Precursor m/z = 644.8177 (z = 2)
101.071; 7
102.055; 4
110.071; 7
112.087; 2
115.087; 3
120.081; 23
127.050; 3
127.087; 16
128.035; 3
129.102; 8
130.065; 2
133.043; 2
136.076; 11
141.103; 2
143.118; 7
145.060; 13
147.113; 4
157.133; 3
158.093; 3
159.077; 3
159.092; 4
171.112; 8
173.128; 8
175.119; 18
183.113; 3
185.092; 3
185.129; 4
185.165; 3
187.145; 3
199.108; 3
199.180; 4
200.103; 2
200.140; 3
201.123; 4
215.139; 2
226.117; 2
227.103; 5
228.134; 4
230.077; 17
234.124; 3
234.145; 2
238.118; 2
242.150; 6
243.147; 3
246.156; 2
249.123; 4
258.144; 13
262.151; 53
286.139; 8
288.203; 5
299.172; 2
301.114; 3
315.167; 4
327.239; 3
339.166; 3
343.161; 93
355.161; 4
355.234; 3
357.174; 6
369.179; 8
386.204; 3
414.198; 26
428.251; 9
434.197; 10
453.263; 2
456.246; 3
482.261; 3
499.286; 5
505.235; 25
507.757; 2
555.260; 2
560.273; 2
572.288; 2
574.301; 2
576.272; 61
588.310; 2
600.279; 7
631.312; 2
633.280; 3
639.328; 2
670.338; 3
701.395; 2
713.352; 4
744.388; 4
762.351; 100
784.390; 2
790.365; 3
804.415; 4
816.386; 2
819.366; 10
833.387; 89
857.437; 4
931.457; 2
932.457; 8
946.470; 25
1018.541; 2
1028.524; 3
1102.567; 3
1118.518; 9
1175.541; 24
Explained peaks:
m/z 175.12: y1+
m/z 262.15: y2+
m/z 434.20: y4+
m/z 505.24: y5+
m/z 576.27: y6+
m/z 762.35: y7+
m/z 833.39: y8+
m/z 946.47: y9+
m/z 1118.52: y10+
m/z 1175.54: y11+
m/z 171.11: b2+
m/z 343.16: b3+
m/z 456.25: b4+
m/z 784.39: b7+
m/z 158.09: y1-NH3+
m/z 143.12: a2+
m/z 315.17: a3+
m/z 428.25: a4+
m/z 157.13: internal LA-CO
m/z 185.13: internal LA
m/z 200.10: internal AAG
m/z 230.08: internal GD[Carbamidomethyl]
m/z 258.14: internal D[Carbamidomethyl]L-CO
m/z 286.14: internal D[Carbamidomethyl]L
m/z 357.17: internal D[Carbamidomethyl]LA
m/z 414.20: internal GD[Carbamidomethyl]LA
m/z 112.09: Imm-R-NH3
m/z 159.09: Imm-W
Hits:
1) IGD[Carbamidomethyl]LAWAAGDSR	65%
2) [Carbamidomethyl]-IGDLAWAAGDSR	10%
Localization is not certain.

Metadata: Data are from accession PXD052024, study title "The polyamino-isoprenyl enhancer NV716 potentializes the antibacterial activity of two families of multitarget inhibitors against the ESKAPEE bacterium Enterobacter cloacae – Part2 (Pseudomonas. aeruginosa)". Sample species: Pseudomonas aeruginosa BWHPSA046. Sample details: strain: PAO1; material: total cell lysate; extract: streptavidin enrichment of desthiobiotin-clicked proteins. The proteins underwent trypsin digestion. Instrument | Q Exactive Plus. Where isotope peaks gave a fragment's charge, it was converted to its singly charged m/z.